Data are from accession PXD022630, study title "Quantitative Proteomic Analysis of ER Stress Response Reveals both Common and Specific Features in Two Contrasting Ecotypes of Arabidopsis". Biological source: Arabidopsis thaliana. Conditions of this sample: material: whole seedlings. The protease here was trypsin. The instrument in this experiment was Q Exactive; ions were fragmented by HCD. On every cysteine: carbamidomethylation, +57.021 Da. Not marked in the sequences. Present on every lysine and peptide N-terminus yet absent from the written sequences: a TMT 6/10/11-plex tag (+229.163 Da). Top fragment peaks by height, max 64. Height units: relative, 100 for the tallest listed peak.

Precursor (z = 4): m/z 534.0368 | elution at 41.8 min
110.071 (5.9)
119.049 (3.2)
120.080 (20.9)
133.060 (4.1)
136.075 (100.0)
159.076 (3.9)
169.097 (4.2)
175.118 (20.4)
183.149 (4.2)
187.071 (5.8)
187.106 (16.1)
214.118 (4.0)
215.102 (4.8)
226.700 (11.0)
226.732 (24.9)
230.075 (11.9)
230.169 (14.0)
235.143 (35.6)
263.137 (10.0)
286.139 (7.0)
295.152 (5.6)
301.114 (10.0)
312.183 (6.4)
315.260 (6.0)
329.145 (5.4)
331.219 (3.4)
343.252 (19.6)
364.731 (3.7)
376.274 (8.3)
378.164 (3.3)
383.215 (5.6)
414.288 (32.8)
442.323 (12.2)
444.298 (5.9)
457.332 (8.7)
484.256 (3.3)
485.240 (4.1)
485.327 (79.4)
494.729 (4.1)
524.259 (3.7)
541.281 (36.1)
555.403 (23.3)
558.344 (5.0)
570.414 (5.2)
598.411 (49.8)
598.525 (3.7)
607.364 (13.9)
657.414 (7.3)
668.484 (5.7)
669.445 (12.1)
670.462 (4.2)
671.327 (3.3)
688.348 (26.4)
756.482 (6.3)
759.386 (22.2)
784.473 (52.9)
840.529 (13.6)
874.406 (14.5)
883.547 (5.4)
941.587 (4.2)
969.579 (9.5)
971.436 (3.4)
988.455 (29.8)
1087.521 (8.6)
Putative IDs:
* LAALADVYVNDAFGTAHR, high
Mods: only the fixed ones; Elemental formula: C93[13C]4H150N25[15N]O28; Theoretical neutral mass: 2132.1217 Da; Matched intensity: 80%; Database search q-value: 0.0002; Observed mass: 2132.118 Da
Peaks accounted for: 175.118 y1, 383.215 y3, 484.256 y4, 541.281 y5, 688.348 y6, 759.386 y7, 874.406 y8, 988.455 y9, 494.729 y9++, 1087.521 y10, 343.252 b1, 414.288 b2, 485.327 b3, 598.411 b4, 669.445 b5, 784.473 b6, 883.547 b7, 295.152 y2-NH3, 524.259 y5-NH3, 671.327 y6-NH3, 971.436 y9-NH3, 315.260 a1, 457.332 a3, 570.414 a4, 756.482 a6, 159.076 int(GT), 187.071 int(AD), 187.106 int(DV-CO), 214.118 int(VN), 215.102 int(DV), 230.075 int(ND), 235.143 int(VY-CO), 263.137 int(VY), 286.139 int(ADV), 301.114 int(NDA), 329.145 int(VND), 378.164 int(DVY), 110.071 Imm-H, 120.080 Imm-F, 136.075 Imm-Y, 230.169 cleaved tag